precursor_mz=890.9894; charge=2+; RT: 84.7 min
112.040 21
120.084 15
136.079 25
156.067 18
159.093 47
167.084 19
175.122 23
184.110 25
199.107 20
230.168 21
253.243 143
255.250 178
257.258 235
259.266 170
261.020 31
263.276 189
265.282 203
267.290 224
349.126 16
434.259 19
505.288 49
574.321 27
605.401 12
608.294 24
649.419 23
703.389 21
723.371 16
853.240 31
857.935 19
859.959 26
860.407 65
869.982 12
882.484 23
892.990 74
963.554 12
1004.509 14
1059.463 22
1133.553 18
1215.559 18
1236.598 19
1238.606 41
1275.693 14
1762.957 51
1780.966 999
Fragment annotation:
| m/z | ion |
|---|---|
| 159.093 | imm(W) |
| 434.259 | b1 |
| 505.288 | b2 |
| 649.419 | y3 |
| 882.484 | precursor-NH3++ |
| 963.554 | y5 |
| 1004.509 | b6 |
| 1780.966 | precursor |
Proposed peptide: [TMTpro]-EAPESWQTPK[TMTpro] (0.90)
Modifications: a TMTpro tag on the N-terminus and a TMTpro tag on K10 | Elemental formula: C68[13C]14H127N15[15N]4O24 | Bond coverage: 5 of 9 | Protein's organism: Cricetulus griseus | Measured neutral mass: 1779.964 Da

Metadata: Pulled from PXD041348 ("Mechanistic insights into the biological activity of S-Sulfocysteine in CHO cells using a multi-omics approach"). Taxonomy: Cricetulus griseus. The sample: run type: fraction series; strain: CHO-K1 GS; material: cells; extract: tryptic peptides, high pH reversed-phase fraction; fraction: fraction 2. Peptides were generated by digestion with trypsin. Instrument used: timsTOF Pro.